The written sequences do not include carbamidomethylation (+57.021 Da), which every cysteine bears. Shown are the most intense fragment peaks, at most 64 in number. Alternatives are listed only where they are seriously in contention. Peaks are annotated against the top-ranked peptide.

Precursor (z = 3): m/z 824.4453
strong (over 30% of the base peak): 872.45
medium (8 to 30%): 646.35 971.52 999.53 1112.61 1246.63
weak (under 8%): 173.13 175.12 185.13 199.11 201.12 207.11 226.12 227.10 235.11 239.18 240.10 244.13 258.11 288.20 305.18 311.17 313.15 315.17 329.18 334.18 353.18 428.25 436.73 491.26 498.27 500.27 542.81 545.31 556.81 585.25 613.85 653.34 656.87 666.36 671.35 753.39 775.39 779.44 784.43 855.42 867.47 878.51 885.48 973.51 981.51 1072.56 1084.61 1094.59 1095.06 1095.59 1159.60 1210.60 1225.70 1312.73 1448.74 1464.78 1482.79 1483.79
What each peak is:
ion	m/z
y1	175.12
y2	288.20
y4	545.31
y5	646.35
y6	775.39
y7	872.45
y7++	436.73
y8	971.52
y9	1072.56
y10	1159.60
y11	1246.63
b2	235.11
b3	334.18
b6	671.35
b7	784.43
b8	885.48
b9	999.53
b9++	500.27
b10	1112.61
b10++	556.81
b11	1225.70
b12	1312.73
b12++	656.87
y5-NH3++	315.17
y7-NH3	855.42
b6-H2O	653.34
b8-H2O	867.47
b9-H2O	981.51
b9-H2O++	491.26
b10-H2O	1094.59
b10-NH3	1095.59
b14-H2O	1482.79
a2	207.11
a10	1084.61
int(IS-CO)	173.13
int(PE-CO)	199.11
int(IS)	201.12
int(PE)	227.10
int(QE-H2O)	240.10
int(QE)	258.11
int(ITN-H2O)	311.17
int(ITN)	329.18
int(NILS)	428.25
int(PETQE)	585.25
b14-H2O 13C	1483.79
Leading candidate: SFVISHITNILSSTVPETQELR
How sure: 0.99
Lower-ranked matches: n/a
Calculated mass: 2470.3068 Da; Bond coverage: 17 of 21; Neutral mass: 2470.314 Da; Order taken from the database: S1-F2, I4-H6, Q19-E20

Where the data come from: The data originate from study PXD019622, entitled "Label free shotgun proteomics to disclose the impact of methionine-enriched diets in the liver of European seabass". Organism of origin: Dicentrarchus labrax. Sample conditions: material: liver; time: 85 days of feeding. The enzyme used for digestion was trypsin. Spectra from Q Exactive.